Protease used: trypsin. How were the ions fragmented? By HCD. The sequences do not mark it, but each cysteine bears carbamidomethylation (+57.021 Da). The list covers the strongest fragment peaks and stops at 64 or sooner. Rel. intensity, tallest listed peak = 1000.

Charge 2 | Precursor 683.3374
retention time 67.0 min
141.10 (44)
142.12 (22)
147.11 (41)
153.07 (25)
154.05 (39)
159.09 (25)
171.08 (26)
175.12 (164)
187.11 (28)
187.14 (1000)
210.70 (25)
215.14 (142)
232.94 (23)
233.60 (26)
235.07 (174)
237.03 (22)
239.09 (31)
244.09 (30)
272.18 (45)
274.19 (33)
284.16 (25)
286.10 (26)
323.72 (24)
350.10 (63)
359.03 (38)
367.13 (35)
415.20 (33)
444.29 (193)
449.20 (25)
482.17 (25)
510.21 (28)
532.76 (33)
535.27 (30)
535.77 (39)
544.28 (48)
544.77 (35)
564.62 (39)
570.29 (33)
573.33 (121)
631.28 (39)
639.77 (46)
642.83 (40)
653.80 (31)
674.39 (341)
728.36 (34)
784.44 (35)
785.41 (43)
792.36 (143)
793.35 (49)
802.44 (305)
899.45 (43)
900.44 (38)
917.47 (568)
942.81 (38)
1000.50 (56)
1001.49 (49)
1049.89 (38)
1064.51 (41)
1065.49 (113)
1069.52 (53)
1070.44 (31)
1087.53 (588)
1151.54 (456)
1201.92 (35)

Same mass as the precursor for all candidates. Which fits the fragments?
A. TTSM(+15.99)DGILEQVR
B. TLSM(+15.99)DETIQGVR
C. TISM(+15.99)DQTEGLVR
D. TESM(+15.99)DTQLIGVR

C

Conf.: 99%
Labelled peaks: 187.14 a2, 1087.53 y10-CH4SO, 917.47 y8, 1151.54 y10, 674.39 y6, 802.44 y7, 444.29 y4, 235.07 int SM(+15.99), 175.12 y1, 215.14 b2, 573.33 y5, 350.10 int SM(+15.99)D, 1000.50 y9-CH4SO, 793.35 b7, 899.45 y8-H2O, 785.41 y7-NH3, 1064.51 y9, 900.44 y8-NH3, 784.44 y7-H2O, 532.76 y9 2+, 274.19 y2, 244.09 int DQ, 449.20 b4, 284.16 b3-H2O